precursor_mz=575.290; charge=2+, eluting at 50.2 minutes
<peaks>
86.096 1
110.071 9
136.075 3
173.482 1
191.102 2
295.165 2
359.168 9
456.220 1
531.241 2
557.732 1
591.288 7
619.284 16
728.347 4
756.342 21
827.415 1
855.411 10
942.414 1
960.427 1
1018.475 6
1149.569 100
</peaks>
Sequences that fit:
* RSDPYHVYI, probability 0.99
Mods: none; Molecular formula: C53H76N14O15; Monoisotopic mass: 1148.5615 Da; Backbone bonds with an ion: 6 of 8; Protein match: Potassium voltage-gated channel subfamily E member 3 (KCNE3, Q9Y6H6); Residues: 88-96; Organism: Homo sapiens; Neutral mass: 1148.565 Da; Order not shown by the fragments: R1-D3
Labelled peaks: Imm-L/I (86.096); Imm-H (110.071); Imm-Y (136.075); y2 (295.165); b3 (359.168); b4 (456.220); a5 (591.288); b5 (619.284); a6 (728.347); b6 (756.342); a7 (827.415); b7 (855.411); b8 (1018.475); parent (1149.569)

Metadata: The sample under study is from Homo sapiens. Recorded for this sample: run type: fraction series; strain: SK-N-MC expressing HLA-A*02:01; material: cells; health: Ewing sarcoma; treatment: untreated; extract: HLA class I peptides (bb7.2 immunoprecipitation); fraction: 1. These peptides were analyzed without prior protease digestion. Mass spectrometer: Orbitrap Fusion.